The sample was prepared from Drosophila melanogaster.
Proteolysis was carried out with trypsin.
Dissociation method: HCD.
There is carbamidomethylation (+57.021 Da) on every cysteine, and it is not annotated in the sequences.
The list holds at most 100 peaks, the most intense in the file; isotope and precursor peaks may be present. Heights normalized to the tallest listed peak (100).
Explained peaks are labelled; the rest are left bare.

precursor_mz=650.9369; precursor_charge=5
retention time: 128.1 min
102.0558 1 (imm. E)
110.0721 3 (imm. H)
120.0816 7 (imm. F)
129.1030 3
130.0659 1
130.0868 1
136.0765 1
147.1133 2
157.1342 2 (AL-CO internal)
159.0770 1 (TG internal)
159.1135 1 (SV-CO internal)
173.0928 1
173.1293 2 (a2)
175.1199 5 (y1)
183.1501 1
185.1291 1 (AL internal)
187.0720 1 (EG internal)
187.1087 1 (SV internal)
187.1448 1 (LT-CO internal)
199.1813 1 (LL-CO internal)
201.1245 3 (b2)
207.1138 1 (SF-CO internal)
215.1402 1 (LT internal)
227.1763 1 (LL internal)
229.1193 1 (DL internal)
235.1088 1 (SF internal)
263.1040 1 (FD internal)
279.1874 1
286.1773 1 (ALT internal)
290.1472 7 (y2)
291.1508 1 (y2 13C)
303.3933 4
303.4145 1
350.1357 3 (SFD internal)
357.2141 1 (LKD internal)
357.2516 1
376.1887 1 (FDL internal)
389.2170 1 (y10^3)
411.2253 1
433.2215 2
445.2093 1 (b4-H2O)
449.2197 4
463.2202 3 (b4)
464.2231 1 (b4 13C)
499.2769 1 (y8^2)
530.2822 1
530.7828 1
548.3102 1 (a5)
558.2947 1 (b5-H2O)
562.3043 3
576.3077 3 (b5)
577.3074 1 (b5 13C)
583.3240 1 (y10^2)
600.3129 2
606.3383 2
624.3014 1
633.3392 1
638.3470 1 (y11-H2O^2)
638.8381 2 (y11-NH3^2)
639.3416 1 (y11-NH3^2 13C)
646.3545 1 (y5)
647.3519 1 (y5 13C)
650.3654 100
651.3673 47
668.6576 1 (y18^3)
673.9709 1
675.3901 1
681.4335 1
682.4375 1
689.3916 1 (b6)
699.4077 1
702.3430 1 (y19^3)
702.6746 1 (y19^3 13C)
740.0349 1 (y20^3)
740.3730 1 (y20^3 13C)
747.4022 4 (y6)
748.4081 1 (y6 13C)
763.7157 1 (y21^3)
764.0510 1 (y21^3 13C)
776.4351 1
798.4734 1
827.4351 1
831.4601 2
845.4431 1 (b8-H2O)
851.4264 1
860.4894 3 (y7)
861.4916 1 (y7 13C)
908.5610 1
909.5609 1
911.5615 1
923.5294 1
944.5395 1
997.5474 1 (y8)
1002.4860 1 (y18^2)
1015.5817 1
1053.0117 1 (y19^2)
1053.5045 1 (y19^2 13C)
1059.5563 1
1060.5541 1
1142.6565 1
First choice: ISFDLLSSVALTGTNHEGDQPAHLTLKDDR
Match probability: 99%
Mods: none
Chemical formula: C140H224N40O49
Theoretical neutral mass: 3249.6266 Da
Protein match: Electron transfer flavoprotein-ubiquinone oxidoreductase (Etf-QO, Q7JWF1)
Species: Drosophila melanogaster
Order not shown by the fragments: I1-S2, F3-D4, S7-V9, G13-Q20, P21-A22, L26-D28